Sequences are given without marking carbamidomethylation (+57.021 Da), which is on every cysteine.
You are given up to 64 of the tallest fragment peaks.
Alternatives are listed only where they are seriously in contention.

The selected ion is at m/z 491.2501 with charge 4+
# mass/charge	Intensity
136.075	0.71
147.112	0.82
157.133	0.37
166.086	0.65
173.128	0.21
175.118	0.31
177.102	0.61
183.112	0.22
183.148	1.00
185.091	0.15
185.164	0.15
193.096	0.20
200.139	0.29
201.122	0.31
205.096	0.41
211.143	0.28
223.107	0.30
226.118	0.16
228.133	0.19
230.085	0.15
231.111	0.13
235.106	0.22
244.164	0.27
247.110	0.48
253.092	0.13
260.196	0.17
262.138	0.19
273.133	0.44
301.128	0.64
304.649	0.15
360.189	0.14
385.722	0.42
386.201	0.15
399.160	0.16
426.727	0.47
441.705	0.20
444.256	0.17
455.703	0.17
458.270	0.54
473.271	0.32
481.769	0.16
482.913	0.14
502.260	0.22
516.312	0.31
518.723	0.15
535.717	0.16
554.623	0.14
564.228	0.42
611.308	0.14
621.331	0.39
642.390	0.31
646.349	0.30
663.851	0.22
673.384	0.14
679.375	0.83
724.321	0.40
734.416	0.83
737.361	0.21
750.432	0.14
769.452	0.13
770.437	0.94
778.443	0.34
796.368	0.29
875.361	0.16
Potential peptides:
* HYPTHDNIREPLVQDK 90%
Mods: none
Chemical formula: C86H132N26O27
Calculated monoisotopic mass: 1960.9755 Da
Explained intensity: 16%
Backbone bonds with an ion: 5 of 15
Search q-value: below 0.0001
Protein: protein kinase C (PKN2, A0A671XPI9)
Protein's organism: Sparus aurata
Order not shown by the fragments: H1-Y2, P3-H5, D6-L12, V13-Q14
Fragment ions:
* 147.11 = y1
* 262.14 = y2
* 663.85 = y11++
* 554.62 = y14+++
* 301.13 = b2
* 737.36 = b12++
* 273.13 = a2
* 136.08 = Y immonium

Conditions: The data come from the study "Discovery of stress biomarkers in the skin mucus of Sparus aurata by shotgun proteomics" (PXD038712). The sample was obtained from Sparus aurata. Recorded for this sample: material: skin mucus; treatment: hypoxia. Proteolytic enzyme: trypsin. Run on Q Exactive.